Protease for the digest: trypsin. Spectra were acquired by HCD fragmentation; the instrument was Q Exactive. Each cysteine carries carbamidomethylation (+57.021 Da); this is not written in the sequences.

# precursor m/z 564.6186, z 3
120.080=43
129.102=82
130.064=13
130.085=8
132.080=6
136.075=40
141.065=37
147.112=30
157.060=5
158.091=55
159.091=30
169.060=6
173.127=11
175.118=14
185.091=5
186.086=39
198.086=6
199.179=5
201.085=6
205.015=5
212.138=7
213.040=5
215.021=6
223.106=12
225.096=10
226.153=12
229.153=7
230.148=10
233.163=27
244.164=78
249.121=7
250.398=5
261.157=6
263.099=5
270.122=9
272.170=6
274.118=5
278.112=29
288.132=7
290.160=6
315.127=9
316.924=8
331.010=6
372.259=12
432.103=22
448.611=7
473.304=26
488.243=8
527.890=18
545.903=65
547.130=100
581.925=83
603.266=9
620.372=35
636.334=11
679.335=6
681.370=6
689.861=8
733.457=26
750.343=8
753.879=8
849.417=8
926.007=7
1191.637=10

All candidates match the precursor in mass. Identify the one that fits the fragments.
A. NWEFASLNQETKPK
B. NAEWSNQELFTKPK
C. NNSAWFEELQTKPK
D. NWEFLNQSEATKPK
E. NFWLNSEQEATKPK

B. Match counts for b and y ions: 4 for A, 10 for B, 4 for C, 4 for D and 4 for E.

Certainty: 99%
Fragment assignments: [(120.080, "imm(F)"), (129.102, "y1-H2O"), (130.085, "y1-NH3"), (147.112, "y1"), (158.091, "a2"), (159.091, "imm(W)"), (169.060, "b2-NH3"), (186.086, "b2"), (226.153, "y2-H2O"), (244.164, "y2"), (315.127, "b3"), (372.259, "y3"), (473.304, "y4"), (620.372, "y5"), (733.457, "y6"), (753.879, "y12 2+"), (1191.637, "y10")]